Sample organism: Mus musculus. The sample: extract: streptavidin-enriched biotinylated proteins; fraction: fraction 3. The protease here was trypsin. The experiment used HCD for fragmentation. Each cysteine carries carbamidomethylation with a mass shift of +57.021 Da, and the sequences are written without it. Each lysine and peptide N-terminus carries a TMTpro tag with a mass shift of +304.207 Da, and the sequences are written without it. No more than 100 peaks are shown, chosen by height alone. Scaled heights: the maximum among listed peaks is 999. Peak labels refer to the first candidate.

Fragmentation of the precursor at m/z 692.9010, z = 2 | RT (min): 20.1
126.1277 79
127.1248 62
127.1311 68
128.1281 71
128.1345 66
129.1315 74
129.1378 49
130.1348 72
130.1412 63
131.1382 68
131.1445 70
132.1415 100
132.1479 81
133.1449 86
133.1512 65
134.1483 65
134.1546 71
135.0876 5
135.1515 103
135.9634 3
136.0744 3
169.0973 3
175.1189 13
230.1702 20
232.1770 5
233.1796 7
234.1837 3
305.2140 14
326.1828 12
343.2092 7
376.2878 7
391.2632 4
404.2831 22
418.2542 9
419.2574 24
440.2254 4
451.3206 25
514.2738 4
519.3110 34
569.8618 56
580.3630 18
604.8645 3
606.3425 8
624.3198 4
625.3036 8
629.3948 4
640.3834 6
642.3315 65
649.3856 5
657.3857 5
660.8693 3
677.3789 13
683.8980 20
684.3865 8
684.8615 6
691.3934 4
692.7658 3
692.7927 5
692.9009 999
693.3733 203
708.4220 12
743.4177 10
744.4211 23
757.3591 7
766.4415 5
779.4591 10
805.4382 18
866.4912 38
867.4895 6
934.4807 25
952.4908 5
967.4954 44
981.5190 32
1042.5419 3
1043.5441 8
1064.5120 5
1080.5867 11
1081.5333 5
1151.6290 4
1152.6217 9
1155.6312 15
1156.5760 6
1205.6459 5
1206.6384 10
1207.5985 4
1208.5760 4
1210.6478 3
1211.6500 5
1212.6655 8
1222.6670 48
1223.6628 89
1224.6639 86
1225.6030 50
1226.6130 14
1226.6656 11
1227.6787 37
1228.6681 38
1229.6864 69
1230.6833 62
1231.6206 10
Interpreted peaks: 126.1277 reporter ion, 127.1248 reporter ion, 127.1311 reporter ion, 128.1281 reporter ion, 128.1345 reporter ion, 129.1315 reporter ion, 129.1378 reporter ion, 130.1348 reporter ion, 130.1412 reporter ion, 131.1382 reporter ion, 131.1445 reporter ion, 132.1415 reporter ion, 132.1479 reporter ion, 133.1449 reporter ion, 133.1512 reporter ion, 134.1483 reporter ion, 134.1546 reporter ion, 135.1515 reporter ion, 305.2140 intact tag, 376.2878 a1, 404.2831 b1, 451.3206 y1, 519.3110 b2, 580.3630 y2, 606.3425 b3, 649.3856 a4, 677.3789 b4, 683.8980 prec-H2O^2+, 684.3865 prec-NH3^2+, 692.9009 prec^2+, 708.4220 y3, 779.4591 y4, 805.4382 b5, 866.4912 y5, 867.4895 y5 M+1, 934.4807 b6, 981.5190 y6
Top candidate: VDSAQEK
ID confidence: 99%
Modifications: only the fixed ones | Share of listed intensity explained: 68% | Bonds covered: 6 of 6 | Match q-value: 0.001 | Source protein: Jouberin (Ahi1, Q8K3E5) | Precursor neutral mass: 1383.787 Da | Order not shown by the fragments: none
Likely interfering peptide: NPIDQGNPAR (2+), giving 175.1189 y1, 343.2092 y3, 514.2738 y5, 629.3948 b3, 642.3315 y6, 744.4211 b4, 757.3591 y7, 967.4954 y9, 1043.5441 b7